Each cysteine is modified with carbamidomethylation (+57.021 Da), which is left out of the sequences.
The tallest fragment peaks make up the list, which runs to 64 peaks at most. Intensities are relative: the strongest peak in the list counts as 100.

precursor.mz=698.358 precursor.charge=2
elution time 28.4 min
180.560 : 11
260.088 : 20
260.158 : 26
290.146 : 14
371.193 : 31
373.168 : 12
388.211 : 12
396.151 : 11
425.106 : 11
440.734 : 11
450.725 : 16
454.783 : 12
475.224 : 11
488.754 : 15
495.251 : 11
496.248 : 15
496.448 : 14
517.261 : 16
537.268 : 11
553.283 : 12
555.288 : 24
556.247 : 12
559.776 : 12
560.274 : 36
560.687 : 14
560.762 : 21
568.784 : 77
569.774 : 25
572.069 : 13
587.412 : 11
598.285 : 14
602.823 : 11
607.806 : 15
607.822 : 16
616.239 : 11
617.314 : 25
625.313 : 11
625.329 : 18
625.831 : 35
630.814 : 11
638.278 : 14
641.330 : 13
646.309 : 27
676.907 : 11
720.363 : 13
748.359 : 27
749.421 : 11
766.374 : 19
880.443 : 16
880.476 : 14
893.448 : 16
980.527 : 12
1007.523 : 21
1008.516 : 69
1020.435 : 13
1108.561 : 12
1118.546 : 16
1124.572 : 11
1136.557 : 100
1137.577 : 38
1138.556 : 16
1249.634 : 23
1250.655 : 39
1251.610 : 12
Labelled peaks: 260.158 -> y2, 371.193 -> y3-H2O, 396.151 -> int HEE, 495.251 -> b8-H2O 2+, 517.261 -> y4, 559.776 -> b9-H2O 2+, 560.274 -> b9-NH3 2+, 568.784 -> b9 2+, 625.313 -> y10-H2O 2+, 625.329 -> b10 2+, 748.359 -> b6-H2O, 766.374 -> b6, 1007.523 -> b8, 1108.561 -> a9, 1118.546 -> b9-H2O, 1136.557 -> b9, 1249.634 -> b10
Possible peptides:
1) KLHEEEIQELQ: highly likely, 95%
Monoisotopic mass: 1394.7042 Da | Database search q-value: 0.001 | Source protein: Vimentin (VIM, P08670) | Protein positions: 236-246 | Protein's organism: Homo sapiens | Observed mass: 1394.701 Da | Specificity: one end was not made by the enzyme | Order not fixed by the main ion series: K1-E6

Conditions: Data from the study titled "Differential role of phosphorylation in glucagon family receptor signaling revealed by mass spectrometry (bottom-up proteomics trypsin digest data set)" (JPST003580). The biological source of the sample is Homo sapiens. Recorded for this sample: strain: FreeStyle 293-F; material: cells; treatment: vehicle (DMSO); time: 10 min. Proteins were digested with trypsin.